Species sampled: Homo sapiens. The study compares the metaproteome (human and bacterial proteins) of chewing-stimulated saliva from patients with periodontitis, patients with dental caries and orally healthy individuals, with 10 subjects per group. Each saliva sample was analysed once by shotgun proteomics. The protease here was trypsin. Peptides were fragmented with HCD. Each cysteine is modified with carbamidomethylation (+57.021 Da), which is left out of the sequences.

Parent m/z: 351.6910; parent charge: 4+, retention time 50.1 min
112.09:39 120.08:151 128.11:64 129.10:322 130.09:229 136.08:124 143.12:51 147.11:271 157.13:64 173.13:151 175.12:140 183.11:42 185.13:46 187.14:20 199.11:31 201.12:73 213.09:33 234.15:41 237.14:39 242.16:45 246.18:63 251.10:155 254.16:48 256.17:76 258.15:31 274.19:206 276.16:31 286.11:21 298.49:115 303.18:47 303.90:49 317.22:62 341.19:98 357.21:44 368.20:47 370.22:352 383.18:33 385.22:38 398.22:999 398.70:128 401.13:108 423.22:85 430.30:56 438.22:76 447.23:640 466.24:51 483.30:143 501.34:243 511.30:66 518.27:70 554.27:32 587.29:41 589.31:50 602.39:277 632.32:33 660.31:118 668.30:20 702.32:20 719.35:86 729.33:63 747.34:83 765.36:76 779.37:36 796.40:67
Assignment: RPSGIPDRFSGSK
P(correct): 99%
Competing matches: n/a
Elemental formula: C60H98N20O19
Monoisotopic mass: 1402.7317 Da
Precursor error: +2.3 ppm
Cleavages seen: 7 of 12
From protein: Immunoglobulin lambda variable 1-51 (IGLV1-51, P01701)
Observed mass: 1402.735 Da
Stretches of unproven order: R1-P2, D7-G11
Fragment ions: 112.09 -> imm R-NH3 | 120.08 -> imm F | 129.10 -> y1-H2O | 130.09 -> y1-NH3 | 147.11 -> y1 | 213.09 -> internal PD | 234.15 -> y2 | 237.14 -> b2-NH3 | 254.16 -> b2 | 258.15 -> internal SGI | 298.49 -> y8 3+ | 341.19 -> b3 | 370.22 -> a4 | 398.22 -> b4 | 398.70 -> y7 2+ | 438.22 -> y8-H2O 2+ | 447.23 -> y8 2+ | 483.30 -> a5 | 511.30 -> b5 | 660.31 -> internal PDRFSG | 779.37 -> y7-NH3 | 796.40 -> y7